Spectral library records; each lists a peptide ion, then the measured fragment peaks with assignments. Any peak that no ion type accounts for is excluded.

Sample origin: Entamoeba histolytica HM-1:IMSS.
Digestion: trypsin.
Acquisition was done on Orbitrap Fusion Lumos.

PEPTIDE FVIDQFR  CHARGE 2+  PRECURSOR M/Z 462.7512
[120.081] 100 "Imm-F"
[158.092] 3 "y1-17"
[175.119] 10 "y1"
[201.123] 1 "internal ID-28"
[219.149] 77 "a2"
[229.118] 2 "internal ID"
[244.092] 3 "internal DQ"
[247.144] 16 "b2"
[305.161] 4 "y2-17"
[322.187] 3 "y2"
[357.177] 3 "internal IDQ"
[432.235] 1 "y3-18"
[433.218] 2 "y3-17"
[450.246] 28 "y3"
[548.246] 3 "y4-17"
[565.272] 29 "y4"
[661.325] 2 "y5-17"
[678.356] 98 "y5"
[777.424] 13 "y6"
Match confidence: near certain, 99%

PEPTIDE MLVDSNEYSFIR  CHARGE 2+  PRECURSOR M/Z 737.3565
[175.119] 14 "y1"
[217.137] 100 "a2"
[245.132] 52 "b2"
[522.303] 11 "y4"
[685.367] 21 "y5"
[814.408] 11 "y6"
[928.452] 14 "y7"
[1015.483] 37 "y8"
[1130.510] 76 "y9"
[1229.579] 57 "y10"
[1342.661] 7 "y11"
Match confidence: near certain, 99%

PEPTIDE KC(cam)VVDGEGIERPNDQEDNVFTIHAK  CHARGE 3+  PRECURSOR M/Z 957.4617
[209.103] 33 "internal HA"
[218.150] 21 "y2"
[232.111] 32 "internal C(cam)V-28"
[260.107] 26 "internal C(cam)V"
[271.122] 17 "b2-18"
[272.107] 23 "b2-17"
[289.133] 36 "b2"
[355.209] 100 "y3"
[388.201] 31 "b3"
[468.292] 17 "y4"
[487.269] 18 "b4"
[569.341] 16 "y5"
[602.297] 46 "b5"
[785.371] 20 "b14^2"
[929.522] 24 "y8"
[951.463] 18 "prec-18^3"
[951.791] 51 "prec-17^3"
[971.433] 20 "b17^2"
[1028.452] 20 "b18^2"
[1042.015] 30 "y18^2"
[1077.991] 24 "b19^2"
[1135.045] 89 "y20^2"
[1151.517] 17 "b20^2"
[1183.556] 21 "y21-18^2"
[1192.561] 79 "y21^2"
[1202.052] 24 "b21^2"
[1242.093] 97 "y22^2"
[1249.583] 18 "b22-18^2"
[1258.591] 25 "b22^2"
[1291.627] 60 "y23^2"
[1301.651] 21 "y11"
[1363.133] 16 "y24-17^2"
[1371.641] 65 "y24^2"
Match confidence: near certain, 99%

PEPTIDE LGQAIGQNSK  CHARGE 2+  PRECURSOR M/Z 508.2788
[129.102] 64 "y1-18"
[130.086] 29 "y1-17"
[143.118] 20 "a2"
[147.113] 60 "y1"
[171.112] 21 "b2"
[299.171] 38 "b3"
[348.187] 27 "y3"
[370.209] 28 "b4"
[414.222] 33 "y8-18^2"
[533.267] 100 "y5"
[646.350] 50 "y6"
[717.390] 58 "y7"
[902.462] 35 "y9"
Match confidence: near certain, 99%